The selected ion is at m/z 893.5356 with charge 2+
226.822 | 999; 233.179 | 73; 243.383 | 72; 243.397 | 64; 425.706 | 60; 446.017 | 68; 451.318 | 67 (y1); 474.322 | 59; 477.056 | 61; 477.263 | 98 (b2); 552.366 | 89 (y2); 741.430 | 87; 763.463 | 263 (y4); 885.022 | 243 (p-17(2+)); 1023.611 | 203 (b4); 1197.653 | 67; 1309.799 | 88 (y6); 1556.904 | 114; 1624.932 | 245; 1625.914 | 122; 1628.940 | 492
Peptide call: [TMTpro]-GDK[TMTpro]NPNTK[TMTpro]
ID confidence: very high, 98%
Elemental formula: C59[13C]21H135N15[15N]6O23
Calculated mass: 1785.0566 Da
Precursor mass error: +0.0 ppm
Source protein: NADH dehydrogenase I chain G (nuoG, Q6MIR8)
Location: 336-343
Measured neutral mass: 1785.057 Da
Order not fixed by the main ion series: G1-D2, K3-N4, P5-N6

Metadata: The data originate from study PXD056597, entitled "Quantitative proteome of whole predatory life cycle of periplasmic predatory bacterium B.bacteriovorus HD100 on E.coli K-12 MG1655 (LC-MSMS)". Derived from Bdellovibrio bacteriovorus HD100. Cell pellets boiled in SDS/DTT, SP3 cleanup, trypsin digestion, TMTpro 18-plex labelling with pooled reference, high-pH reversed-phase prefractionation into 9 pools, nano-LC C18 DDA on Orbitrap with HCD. Recorded for this sample: strain: HD100 and K-12 MG1655; material: cell pellet; genotype: wild type; medium: Ca/HEPES buffer. Digest: trypsin. Acquisition was done on Orbitrap Fusion Lumos.